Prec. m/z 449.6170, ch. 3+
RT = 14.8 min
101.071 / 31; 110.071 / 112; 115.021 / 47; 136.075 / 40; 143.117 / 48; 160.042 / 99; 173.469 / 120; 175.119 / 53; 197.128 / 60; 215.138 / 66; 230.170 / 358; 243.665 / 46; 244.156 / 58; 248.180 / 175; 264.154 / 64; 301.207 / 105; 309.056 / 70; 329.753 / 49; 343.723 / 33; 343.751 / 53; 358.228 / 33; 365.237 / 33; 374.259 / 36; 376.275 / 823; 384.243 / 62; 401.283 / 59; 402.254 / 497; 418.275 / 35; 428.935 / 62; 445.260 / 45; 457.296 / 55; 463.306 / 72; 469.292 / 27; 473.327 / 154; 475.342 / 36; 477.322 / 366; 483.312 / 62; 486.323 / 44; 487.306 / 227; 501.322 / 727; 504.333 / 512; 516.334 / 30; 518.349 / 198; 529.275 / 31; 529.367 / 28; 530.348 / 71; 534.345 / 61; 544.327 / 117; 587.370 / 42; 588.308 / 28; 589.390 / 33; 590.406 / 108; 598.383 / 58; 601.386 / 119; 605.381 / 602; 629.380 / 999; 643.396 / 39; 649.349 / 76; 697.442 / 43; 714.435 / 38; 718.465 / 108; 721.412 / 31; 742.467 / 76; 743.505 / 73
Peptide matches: {"[+229.1629]-ATVQITQK[+229.1629]": "secure, 99%"}
Modifications: a TMT 6/10/11-plex tag on the N-terminus and a TMT 6/10/11-plex tag on K8 | Bonds covered: 7 of 7 | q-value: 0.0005 | Measured neutral mass: 1345.829 Da | Order taken from the database: none
What each peak is:
| m/z | ion |
|---|---|
| 101.071 | imm Q |
| 197.128 | int IT-H2O |
| 215.138 | int IT |
| 230.170 | tag ion |
| 244.156 | y(2)-NH3^2 |
| 301.207 | b(1) |
| 374.259 | a(2) |
| 376.275 | y(1) |
| 384.243 | b(2)-H2O |
| 402.254 | b(2) |
| 473.327 | a(3) |
| 483.312 | b(3)-H2O |
| 486.323 | y(2)-H2O |
| 487.306 | y(2)-NH3 |
| 501.322 | b(3) |
| 504.333 | y(2) |
| 587.370 | y(3)-H2O |
| 601.386 | a(4) |
| 605.381 | y(3) |
| 629.380 | b(4) |
| 718.465 | y(4) |
| 742.467 | b(5) |

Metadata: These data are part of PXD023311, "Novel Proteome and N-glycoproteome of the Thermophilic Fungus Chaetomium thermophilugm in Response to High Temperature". The biological source of the sample is Thermochaetoides thermophila. Experimental condition: strain: CGMCC 3.17990; material: mycelium; medium: CCM medium; time: 3 days growth; temperature: 30, 50 and 55 °C mixed in one TMT set; fraction: 17. Digestion enzyme: trypsin. Acquisition details: instrument Q Exactive Plus, fragmentation HCD.